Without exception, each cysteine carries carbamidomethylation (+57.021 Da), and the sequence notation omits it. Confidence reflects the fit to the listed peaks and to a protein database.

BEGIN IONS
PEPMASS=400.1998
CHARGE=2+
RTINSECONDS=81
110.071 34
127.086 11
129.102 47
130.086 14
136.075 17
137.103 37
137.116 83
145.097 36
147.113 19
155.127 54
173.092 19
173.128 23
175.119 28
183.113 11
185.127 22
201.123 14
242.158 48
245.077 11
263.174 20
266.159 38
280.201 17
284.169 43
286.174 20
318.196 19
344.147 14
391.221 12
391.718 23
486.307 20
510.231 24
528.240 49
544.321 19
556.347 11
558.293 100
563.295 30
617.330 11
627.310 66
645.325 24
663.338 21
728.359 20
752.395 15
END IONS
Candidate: ATVEDEK(+8.01) 99%
Monoisotopic mass: 798.3851 Da
Explained intensity: 39%
Bonds covered: 5 of 6
From protein: Heat shock cognate 71 kDa protein (HSPA8, P11142)
Residues: 551-557
Observed mass: 798.385 Da
Fragment ions:
ion	m/z
y1	155.127
y2	284.169
y4	528.240
y5	627.310
y6	728.359
b2	173.092
y1-H2O	137.116
y2-H2O	266.159
y4-H2O	510.231
a2	145.097
int VED	344.147

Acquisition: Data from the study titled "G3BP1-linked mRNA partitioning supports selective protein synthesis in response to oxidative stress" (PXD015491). Origin (species): Homo sapiens. Proteolysis was carried out with trypsin. Instrument used: Orbitrap Fusion Lumos. Fragmentation used: HCD.